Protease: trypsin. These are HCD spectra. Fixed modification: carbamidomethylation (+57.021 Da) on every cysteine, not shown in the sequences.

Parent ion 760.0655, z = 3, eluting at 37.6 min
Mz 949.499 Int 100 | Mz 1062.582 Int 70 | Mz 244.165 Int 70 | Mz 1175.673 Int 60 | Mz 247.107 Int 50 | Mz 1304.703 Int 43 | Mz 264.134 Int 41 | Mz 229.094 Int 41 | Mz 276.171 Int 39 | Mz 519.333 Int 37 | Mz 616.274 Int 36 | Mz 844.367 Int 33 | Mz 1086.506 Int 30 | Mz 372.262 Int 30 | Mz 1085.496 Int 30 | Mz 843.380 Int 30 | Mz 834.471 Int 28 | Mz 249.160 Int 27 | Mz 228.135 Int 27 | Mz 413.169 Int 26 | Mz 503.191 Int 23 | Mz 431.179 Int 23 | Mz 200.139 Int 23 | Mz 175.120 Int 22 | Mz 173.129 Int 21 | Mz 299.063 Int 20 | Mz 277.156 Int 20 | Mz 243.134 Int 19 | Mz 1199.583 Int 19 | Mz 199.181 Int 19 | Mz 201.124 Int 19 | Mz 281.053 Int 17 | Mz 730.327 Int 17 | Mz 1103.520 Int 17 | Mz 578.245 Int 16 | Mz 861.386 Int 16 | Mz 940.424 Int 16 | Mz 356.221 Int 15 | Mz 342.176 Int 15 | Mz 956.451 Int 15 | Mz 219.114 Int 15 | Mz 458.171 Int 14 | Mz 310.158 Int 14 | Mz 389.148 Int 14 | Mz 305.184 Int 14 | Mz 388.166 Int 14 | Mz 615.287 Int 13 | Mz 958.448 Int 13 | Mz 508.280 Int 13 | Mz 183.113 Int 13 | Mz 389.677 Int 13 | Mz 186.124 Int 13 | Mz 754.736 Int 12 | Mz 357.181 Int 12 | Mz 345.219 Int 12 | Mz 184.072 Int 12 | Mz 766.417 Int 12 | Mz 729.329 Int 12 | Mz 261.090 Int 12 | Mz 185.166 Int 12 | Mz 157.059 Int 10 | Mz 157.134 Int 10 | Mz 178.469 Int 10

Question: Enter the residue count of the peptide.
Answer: A total of 19 residues.

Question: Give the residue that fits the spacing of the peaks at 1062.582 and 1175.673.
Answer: A gap of 113.091 fits leucine or isoleucine (L/I), residue mass 113.084.

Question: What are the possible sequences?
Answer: QYNNLNNLELIDDSIFKPK
Probability: 99%

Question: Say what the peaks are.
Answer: internal SI-CO at 173.129, internal SI-H2O at 183.113, internal NL-CO at 200.139, internal SI at 201.124, internal NL at 228.135, internal NN at 229.094, internal LE at 243.134, y2 at 244.165, a2 at 264.134, internal FK at 276.171, internal NNL at 342.176, internal LEL at 356.221, y3 at 372.262, b3-H2O at 388.166, b3-NH3 at 389.148, internal IDDS at 431.179, b4-NH3 at 503.191, y4 at 519.333, b5-H2O at 615.287, b5-NH3 at 616.274, b6-H2O at 729.329, b6-NH3 at 730.327, y13^2 at 766.417, y7 at 834.471, b7-H2O at 843.380, b7-NH3 at 844.367, b7 at 861.386, y8 at 949.499, b8-H2O at 956.451, y9 at 1062.582, b9-H2O at 1085.496, b9-NH3 at 1086.506, b9 at 1103.520, y10 at 1175.673, b10-NH3 at 1199.583, y11 at 1304.703

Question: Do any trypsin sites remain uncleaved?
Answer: No.